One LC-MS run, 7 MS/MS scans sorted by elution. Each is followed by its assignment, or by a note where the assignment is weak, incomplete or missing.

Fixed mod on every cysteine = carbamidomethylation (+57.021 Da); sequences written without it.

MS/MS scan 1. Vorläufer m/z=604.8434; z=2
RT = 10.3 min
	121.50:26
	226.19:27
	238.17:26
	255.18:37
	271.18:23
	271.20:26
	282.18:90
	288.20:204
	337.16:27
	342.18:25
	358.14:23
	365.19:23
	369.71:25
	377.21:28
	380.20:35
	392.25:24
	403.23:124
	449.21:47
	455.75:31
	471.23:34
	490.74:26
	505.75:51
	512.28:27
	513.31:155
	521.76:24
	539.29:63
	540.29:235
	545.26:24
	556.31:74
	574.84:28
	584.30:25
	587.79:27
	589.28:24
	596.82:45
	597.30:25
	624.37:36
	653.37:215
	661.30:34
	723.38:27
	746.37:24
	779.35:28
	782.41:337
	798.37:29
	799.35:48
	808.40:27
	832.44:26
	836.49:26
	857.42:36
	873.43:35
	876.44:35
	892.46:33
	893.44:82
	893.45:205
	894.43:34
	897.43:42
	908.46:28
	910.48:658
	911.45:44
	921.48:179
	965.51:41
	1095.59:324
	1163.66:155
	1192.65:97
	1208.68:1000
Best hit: INLNTIHDLR
Probability correct: 55%
Neutral mass: 1207.672 Da
Annotated peaks:
	121.50:26 [?]
	226.19:27 [?]
	238.17:26 [?]
	255.18:37 [?]
	271.18:23 [y2-NH3]
	271.20:26 [?]
	282.18:90 [?]
	288.20:204 [y2]
	337.16:27 [?]
	342.18:25 [?]
	358.14:23 [?]
	365.19:23 [?]
	369.71:25 [?]
	377.21:28 [?]
	380.20:35 [?]
	392.25:24 [?]
	403.23:124 [y3]
	449.21:47 [?]
	455.75:31 [?]
	471.23:34 [?]
	490.74:26 [?]
	505.75:51 [?]
	512.28:27 [?]
	513.31:155 [?]
	521.76:24 [?]
	539.29:63 [b5-NH3]
	540.29:235 [y4]
	545.26:24 [?]
	556.31:74 [b5]
	574.84:28 [?]
	584.30:25 [?]
	587.79:27 [?]
	589.28:24 [?]
	596.82:45 [?]
	597.30:25 [?]
	624.37:36 [?]
	653.37:215 [y5]
	661.30:34 [?]
	723.38:27 [?]
	746.37:24 [?]
	779.35:28 [?]
	782.41:337 [?]
	798.37:29 [?]
	799.35:48 [?]
	808.40:27 [?]
	832.44:26 [?]
	836.49:26 [?]
	857.42:36 [?]
	873.43:35 [?]
	876.44:35 [?]
	892.46:33 [?]
	893.44:82 [?]
	893.45:205 [?]
	894.43:34 [?]
	897.43:42 [?]
	908.46:28 [?]
	910.48:658 [?]
	911.45:44 [?]
	921.48:179 [b8]
	965.51:41 [?]
	1095.59:324 [y9]
	1163.66:155 [?]
	1192.65:97 [?]
	1208.68:1000 [p]

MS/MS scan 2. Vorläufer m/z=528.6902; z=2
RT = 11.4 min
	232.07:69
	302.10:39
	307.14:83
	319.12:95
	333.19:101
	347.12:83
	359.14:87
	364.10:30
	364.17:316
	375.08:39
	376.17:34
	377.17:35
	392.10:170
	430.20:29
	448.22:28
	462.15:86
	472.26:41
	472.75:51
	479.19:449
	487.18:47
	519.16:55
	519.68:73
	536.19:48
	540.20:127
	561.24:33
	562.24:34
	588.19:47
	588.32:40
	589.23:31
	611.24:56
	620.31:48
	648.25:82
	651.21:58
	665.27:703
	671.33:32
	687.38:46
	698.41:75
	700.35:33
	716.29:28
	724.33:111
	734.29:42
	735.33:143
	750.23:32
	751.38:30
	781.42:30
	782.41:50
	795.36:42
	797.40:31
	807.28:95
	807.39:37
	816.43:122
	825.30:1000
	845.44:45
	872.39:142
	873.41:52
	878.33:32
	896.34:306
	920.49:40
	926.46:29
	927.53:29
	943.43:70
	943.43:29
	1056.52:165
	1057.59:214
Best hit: CACWDGCK
Probability correct: 95%
Mods: only the fixed ones | Neutral mass: 1055.366 Da | Stretches of unproven order: C7-K8
Annotated peaks:
	232.07:69 [b2]
	302.10:39 [?]
	307.14:83 [y2]
	319.12:95 [int. CW-CO]
	333.19:101 [?]
	347.12:83 [int. CW]
	359.14:87 [int. WDG]
	364.10:30 [a3]
	364.17:316 [y3]
	375.08:39 [?]
	376.17:34 [?]
	377.17:35 [?]
	392.10:170 [b3]
	430.20:29 [?]
	448.22:28 [?]
	462.15:86 [int. CWD]
	472.26:41 [?]
	472.75:51 [?]
	479.19:449 [y4]
	487.18:47 [?]
	519.16:55 [int. CWDG]
	519.68:73 [p-H2O 2+]
	536.19:48 [?]
	540.20:127 [?]
	561.24:33 [?]
	562.24:34 [?]
	588.19:47 [?]
	588.32:40 [?]
	589.23:31 [?]
	611.24:56 [?]
	620.31:48 [?]
	648.25:82 [y5-NH3]
	651.21:58 [?]
	665.27:703 [y5]
	671.33:32 [?]
	687.38:46 [?]
	698.41:75 [?]
	700.35:33 [?]
	716.29:28 [?]
	724.33:111 [?]
	734.29:42 [?]
	735.33:143 [?]
	750.23:32 [b6]
	751.38:30 [?]
	781.42:30 [?]
	782.41:50 [?]
	795.36:42 [?]
	797.40:31 [?]
	807.28:95 [y6-H2O]
	807.39:37 [?]
	816.43:122 [?]
	825.30:1000 [y6]
	845.44:45 [?]
	872.39:142 [?]
	873.41:52 [?]
	878.33:32 [y7-H2O]
	896.34:306 [y7]
	920.49:40 [?]
	926.46:29 [?]
	927.53:29 [?]
	943.43:70 [?]
	943.43:29 [?]
	1056.52:165 [?]
	1057.59:214 [?]

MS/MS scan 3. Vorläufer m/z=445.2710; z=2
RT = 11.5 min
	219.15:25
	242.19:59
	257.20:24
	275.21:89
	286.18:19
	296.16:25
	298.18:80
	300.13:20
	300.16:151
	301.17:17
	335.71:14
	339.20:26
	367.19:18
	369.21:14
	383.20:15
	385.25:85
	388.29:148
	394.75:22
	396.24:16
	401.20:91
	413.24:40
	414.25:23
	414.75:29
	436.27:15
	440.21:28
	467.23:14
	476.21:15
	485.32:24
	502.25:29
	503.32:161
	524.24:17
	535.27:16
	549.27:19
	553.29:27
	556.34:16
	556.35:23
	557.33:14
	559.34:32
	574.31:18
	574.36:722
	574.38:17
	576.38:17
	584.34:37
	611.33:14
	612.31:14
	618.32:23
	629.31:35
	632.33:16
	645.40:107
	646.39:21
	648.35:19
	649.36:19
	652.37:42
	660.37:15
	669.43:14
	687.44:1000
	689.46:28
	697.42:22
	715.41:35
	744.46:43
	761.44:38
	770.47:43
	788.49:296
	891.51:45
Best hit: TTLADIKK
Probability correct: 98%
Mods: none | Neutral mass: 888.527 Da | Stretches of unproven order: none
Annotated peaks:
	219.15:25 [?]
	242.19:59 [int. IK]
	257.20:24 [y2-H2O]
	275.21:89 [y2]
	286.18:19 [int. TLA]
	296.16:25 [?]
	298.18:80 [b3-H2O]
	300.13:20 [?]
	300.16:151 [int. LAD]
	301.17:17 [?]
	335.71:14 [y6-NH3 2+]
	339.20:26 [?]
	367.19:18 [?]
	369.21:14 [b4-H2O]
	383.20:15 [?]
	385.25:85 [?]
	388.29:148 [y3]
	394.75:22 [y7 2+]
	396.24:16 [?]
	401.20:91 [int. TLAD]
	413.24:40 [int. LADI]
	414.25:23 [?]
	414.75:29 [?]
	436.27:15 [p-H2O 2+]
	440.21:28 [?]
	467.23:14 [?]
	476.21:15 [?]
	485.32:24 [?]
	502.25:29 [b5]
	503.32:161 [y4]
	524.24:17 [?]
	535.27:16 [?]
	549.27:19 [?]
	553.29:27 [?]
	556.34:16 [?]
	556.35:23 [y5-H2O]
	557.33:14 [y5-NH3]
	559.34:32 [?]
	574.31:18 [?]
	574.36:722 [y5]
	574.38:17 [?]
	576.38:17 [?]
	584.34:37 [?]
	611.33:14 [?]
	612.31:14 [?]
	618.32:23 [?]
	629.31:35 [?]
	632.33:16 [?]
	645.40:107 [?]
	646.39:21 [?]
	648.35:19 [?]
	649.36:19 [?]
	652.37:42 [?]
	660.37:15 [?]
	669.43:14 [y6-H2O]
	687.44:1000 [y6]
	689.46:28 [?]
	697.42:22 [?]
	715.41:35 [?]
	744.46:43 [?]
	761.44:38 [?]
	770.47:43 [y7-H2O]
	788.49:296 [y7]
	891.51:45 [?]

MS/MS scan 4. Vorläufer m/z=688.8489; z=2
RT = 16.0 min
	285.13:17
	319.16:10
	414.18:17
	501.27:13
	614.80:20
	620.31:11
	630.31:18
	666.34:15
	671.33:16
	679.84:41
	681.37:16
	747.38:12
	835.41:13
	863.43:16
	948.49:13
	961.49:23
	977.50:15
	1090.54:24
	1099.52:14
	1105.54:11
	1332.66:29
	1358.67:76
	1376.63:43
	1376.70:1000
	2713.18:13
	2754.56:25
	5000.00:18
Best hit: NRETFVEQTPR
Probability correct: 90%
Mods: none | Neutral mass: 1375.683 Da | Stretches of unproven order: N1-E3, T4-V6, Q8-R11
Annotated peaks:
	285.13:17 [?]
	319.16:10 [?]
	414.18:17 [?]
	501.27:13 [y4]
	614.80:20 [?]
	620.31:11 [?]
	630.31:18 [y5]
	666.34:15 [?]
	671.33:16 [?]
	679.84:41 [p-H2O 2+]
	681.37:16 [?]
	747.38:12 [b6]
	835.41:13 [?]
	863.43:16 [?]
	948.49:13 [?]
	961.49:23 [?]
	977.50:15 [y8]
	1090.54:24 [?]
	1099.52:14 [?]
	1105.54:11 [?]
	1332.66:29 [?]
	1358.67:76 [?]
	1376.63:43 [?]
	1376.70:1000 [?]
	2713.18:13 [?]
	2754.56:25 [?]
	5000.00:18 [?]

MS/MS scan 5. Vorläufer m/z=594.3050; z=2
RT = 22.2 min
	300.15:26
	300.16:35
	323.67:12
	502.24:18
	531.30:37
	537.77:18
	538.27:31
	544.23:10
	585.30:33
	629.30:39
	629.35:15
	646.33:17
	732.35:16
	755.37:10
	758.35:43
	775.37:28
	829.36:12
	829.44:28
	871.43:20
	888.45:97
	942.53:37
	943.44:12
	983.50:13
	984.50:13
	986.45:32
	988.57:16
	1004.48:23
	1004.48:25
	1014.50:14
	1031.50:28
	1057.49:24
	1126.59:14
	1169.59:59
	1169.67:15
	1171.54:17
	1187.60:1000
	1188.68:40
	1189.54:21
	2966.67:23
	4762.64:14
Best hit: LADLEDEARR
Probability correct: 80%
Other contenders: IADLEDEARR 20%
Leucine and isoleucine cannot be told apart here.
Neutral mass: 1186.595 Da
Annotated peaks (top candidate):
	300.15:26 [?]
	300.16:35 [b3]
	323.67:12 [y5 2+]
	502.24:18 [y8 2+]
	531.30:37 [y4]
	537.77:18 [y9 2+]
	538.27:31 [?]
	544.23:10 [?]
	585.30:33 [p-H2O 2+]
	629.30:39 [y5-NH3]
	629.35:15 [?]
	646.33:17 [y5]
	732.35:16 [?]
	755.37:10 [?]
	758.35:43 [y6-NH3]
	775.37:28 [y6]
	829.36:12 [?]
	829.44:28 [?]
	871.43:20 [y7-NH3]
	888.45:97 [y7]
	942.53:37 [?]
	943.44:12 [?]
	983.50:13 [?]
	984.50:13 [?]
	986.45:32 [y8-NH3]
	988.57:16 [?]
	1004.48:23 [?]
	1004.48:25 [?]
	1014.50:14 [?]
	1031.50:28 [?]
	1057.49:24 [y9-NH3]
	1126.59:14 [?]
	1169.59:59 [?]
	1169.67:15 [?]
	1171.54:17 [?]
	1187.60:1000 [p]
	1188.68:40 [?]
	1189.54:21 [?]
	2966.67:23 [?]
	4762.64:14 [?]

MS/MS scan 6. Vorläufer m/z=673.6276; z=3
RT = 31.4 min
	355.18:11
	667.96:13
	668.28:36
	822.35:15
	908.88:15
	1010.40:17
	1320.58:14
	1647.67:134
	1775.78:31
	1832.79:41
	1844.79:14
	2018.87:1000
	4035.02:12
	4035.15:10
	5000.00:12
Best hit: WGKPDDRPCPGDFDGDGK
Probability correct: 90%
Mods: only the fixed ones | Neutral mass: 2017.861 Da | Stretches of unproven order: P4-D6, R7-D14, G15-K18
Annotated peaks:
	355.18:11 [b3-NH3]
	667.96:13 [p-NH3 3+]
	668.28:36 [?]
	822.35:15 [b14 2+]
	908.88:15 [?]
	1010.40:17 [?]
	1320.58:14 [y12]
	1647.67:134 [y15]
	1775.78:31 [y16]
	1832.79:41 [y17]
	1844.79:14 [?]
	2018.87:1000 [p]
	4035.02:12 [?]
	4035.15:10 [?]
	5000.00:12 [?]

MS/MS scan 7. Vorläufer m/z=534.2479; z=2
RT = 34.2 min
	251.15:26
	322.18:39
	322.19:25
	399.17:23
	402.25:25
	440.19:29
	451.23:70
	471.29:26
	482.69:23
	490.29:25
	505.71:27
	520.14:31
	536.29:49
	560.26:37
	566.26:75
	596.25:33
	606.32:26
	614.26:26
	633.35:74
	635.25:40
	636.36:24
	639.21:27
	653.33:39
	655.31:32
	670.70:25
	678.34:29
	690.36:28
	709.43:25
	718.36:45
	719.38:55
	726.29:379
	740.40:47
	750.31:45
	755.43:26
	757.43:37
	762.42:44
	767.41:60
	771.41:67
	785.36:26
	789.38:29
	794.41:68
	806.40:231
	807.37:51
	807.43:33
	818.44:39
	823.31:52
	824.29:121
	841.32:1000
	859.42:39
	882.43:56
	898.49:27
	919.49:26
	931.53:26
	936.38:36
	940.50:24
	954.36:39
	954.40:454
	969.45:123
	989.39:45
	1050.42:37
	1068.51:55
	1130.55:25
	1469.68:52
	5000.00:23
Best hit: IIDCDEFR
Probability correct: 99%
Mods: only the fixed ones | Neutral mass: 1066.481 Da | Stretches of unproven order: F7-R8
Annotated peaks:
	251.15:26 [?]
	322.18:39 [y2]
	322.19:25 [?]
	399.17:23 [?]
	402.25:25 [?]
	440.19:29 [?]
	451.23:70 [y3]
	471.29:26 [?]
	482.69:23 [?]
	490.29:25 [?]
	505.71:27 [?]
	520.14:31 [int. DCDE]
	536.29:49 [?]
	560.26:37 [?]
	566.26:75 [y4]
	596.25:33 [?]
	606.32:26 [?]
	614.26:26 [?]
	633.35:74 [?]
	635.25:40 [?]
	636.36:24 [?]
	639.21:27 [?]
	653.33:39 [?]
	655.31:32 [?]
	670.70:25 [?]
	678.34:29 [?]
	690.36:28 [?]
	709.43:25 [?]
	718.36:45 [?]
	719.38:55 [?]
	726.29:379 [y5]
	740.40:47 [?]
	750.31:45 [?]
	755.43:26 [?]
	757.43:37 [?]
	762.42:44 [?]
	767.41:60 [?]
	771.41:67 [?]
	785.36:26 [?]
	789.38:29 [?]
	794.41:68 [?]
	806.40:231 [?]
	807.37:51 [?]
	807.43:33 [?]
	818.44:39 [?]
	823.31:52 [y6-H2O]
	824.29:121 [y6-NH3]
	841.32:1000 [y6]
	859.42:39 [?]
	882.43:56 [?]
	898.49:27 [?]
	919.49:26 [?]
	931.53:26 [?]
	936.38:36 [y7-H2O]
	940.50:24 [?]
	954.36:39 [?]
	954.40:454 [y7]
	969.45:123 [?]
	989.39:45 [?]
	1050.42:37 [?]
	1068.51:55 [?]
	1130.55:25 [?]
	1469.68:52 [?]
	5000.00:23 [?]

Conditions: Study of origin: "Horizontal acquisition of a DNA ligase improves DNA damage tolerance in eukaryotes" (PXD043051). Source species: Adineta vaga. Sample conditions: material: whole animal soluble protein extract. Proteolysis: trypsin. The instrument was timsTOF Pro.